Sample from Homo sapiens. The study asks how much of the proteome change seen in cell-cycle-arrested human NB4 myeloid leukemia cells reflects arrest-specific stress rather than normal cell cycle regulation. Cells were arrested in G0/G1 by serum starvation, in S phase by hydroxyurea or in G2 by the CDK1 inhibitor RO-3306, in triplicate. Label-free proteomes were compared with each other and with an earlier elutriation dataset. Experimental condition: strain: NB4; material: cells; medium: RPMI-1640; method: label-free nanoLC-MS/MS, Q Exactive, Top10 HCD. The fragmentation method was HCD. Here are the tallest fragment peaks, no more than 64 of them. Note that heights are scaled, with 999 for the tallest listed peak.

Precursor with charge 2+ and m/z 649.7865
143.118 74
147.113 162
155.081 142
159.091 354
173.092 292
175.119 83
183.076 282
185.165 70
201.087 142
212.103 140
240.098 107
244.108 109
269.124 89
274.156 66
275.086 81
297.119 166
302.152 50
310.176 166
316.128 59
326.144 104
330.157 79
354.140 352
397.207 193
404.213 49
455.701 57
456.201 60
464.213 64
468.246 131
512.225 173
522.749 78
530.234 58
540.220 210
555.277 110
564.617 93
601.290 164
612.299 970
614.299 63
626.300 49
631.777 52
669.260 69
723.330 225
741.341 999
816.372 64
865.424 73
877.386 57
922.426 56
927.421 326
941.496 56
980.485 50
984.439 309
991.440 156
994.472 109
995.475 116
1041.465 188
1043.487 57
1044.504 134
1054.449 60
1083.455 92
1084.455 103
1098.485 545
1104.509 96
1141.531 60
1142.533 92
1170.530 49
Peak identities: 147.11 [y1]; 310.18 [y2]; 397.21 [y3]; 468.25 [y4]; 555.28 [y5]; 612.30 [y6]; 741.34 [y7]; 927.42 [y8]; 464.21 [y8²⁺]; 984.44 [y9]; 1041.47 [y10]; 1098.49 [y11]; 201.09 [b2]; 723.33 [y7-H2O]; 455.70 [y8-NH3²⁺]; 512.23 [y10-H2O²⁺]; 183.08 [b2-H2O]; 240.10 [b3-H2O]; 297.12 [b4-H2O]; 354.14 [b5-H2O]; 540.22 [b6-H2O]; 669.26 [b7-H2O]; 173.09 [a2]; 244.11 [internal GW]; 316.13 [internal WE]; 159.09 [Imm-W]; 456.20 [y8-NH3²⁺ M+1]
Ranked matches:
  EAGGGWEGSASYK (0.99)
Elemental formula: C56H79N15O21
Theoretical neutral mass: 1297.5575 Da
Mass error: +0.7 ppm
Intensity explained: 69%
Backbone bonds with an ion: 11 of 12
Protein's organism: Homo sapiens
Measured neutral mass: 1297.558 Da
Order taken from the database: E1-A2